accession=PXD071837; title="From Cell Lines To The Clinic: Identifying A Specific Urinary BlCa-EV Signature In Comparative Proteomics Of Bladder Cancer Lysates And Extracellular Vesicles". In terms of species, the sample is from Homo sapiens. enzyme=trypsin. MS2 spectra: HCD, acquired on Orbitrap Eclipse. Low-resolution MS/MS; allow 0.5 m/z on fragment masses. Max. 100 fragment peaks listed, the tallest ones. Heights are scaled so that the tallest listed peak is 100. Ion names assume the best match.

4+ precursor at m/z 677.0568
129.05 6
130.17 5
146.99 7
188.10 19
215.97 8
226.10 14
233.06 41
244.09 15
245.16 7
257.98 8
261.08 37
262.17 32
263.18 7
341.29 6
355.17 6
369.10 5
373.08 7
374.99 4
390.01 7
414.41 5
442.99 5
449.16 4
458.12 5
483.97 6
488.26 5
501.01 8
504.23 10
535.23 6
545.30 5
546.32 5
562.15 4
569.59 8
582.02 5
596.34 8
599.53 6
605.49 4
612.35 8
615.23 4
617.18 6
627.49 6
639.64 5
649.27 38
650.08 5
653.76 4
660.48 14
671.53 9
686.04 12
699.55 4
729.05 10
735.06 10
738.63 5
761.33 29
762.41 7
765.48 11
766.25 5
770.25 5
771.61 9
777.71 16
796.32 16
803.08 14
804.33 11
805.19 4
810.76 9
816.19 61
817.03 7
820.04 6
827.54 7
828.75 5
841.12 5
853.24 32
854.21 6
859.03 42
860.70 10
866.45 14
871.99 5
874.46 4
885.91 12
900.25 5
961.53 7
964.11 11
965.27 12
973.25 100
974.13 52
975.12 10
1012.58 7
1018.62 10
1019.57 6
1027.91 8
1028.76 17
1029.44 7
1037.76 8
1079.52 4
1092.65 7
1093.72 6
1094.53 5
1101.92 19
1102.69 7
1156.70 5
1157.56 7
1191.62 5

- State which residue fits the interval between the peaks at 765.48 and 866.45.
  gap=100.97; residue=threonine (T); residue mass=101.05

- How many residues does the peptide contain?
  22 residues long.

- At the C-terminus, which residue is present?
  Lysine (K).

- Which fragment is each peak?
  262.17 is y2 | 765.48 is y6 | 866.45 is y7 | 1191.62 is y10 | 596.34 is y10++ | 660.48 is y11++ | 803.08 is y13++ | 860.70 is y14++ | 973.25 is y16++ | 649.27 is y16+++ | 777.71 is y19+++ | 816.19 is y20+++ | 859.03 is y21+++ | 261.08 is b2 | 188.10 is b3++ | 761.33 is b6 | 964.11 is y16-H2O++ | 615.23 is b5-H2O | 233.06 is a2 | 504.23 is b4 or y4 | 735.06 is y18+++ or b18+++ | 1101.92 is y18++ or b18++ | 762.41 is b6 iso1

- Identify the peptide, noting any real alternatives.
  MENEEQPQDERKPEVTC[Carbamidomethyl]TLEDK
Confidence in the match: 0.99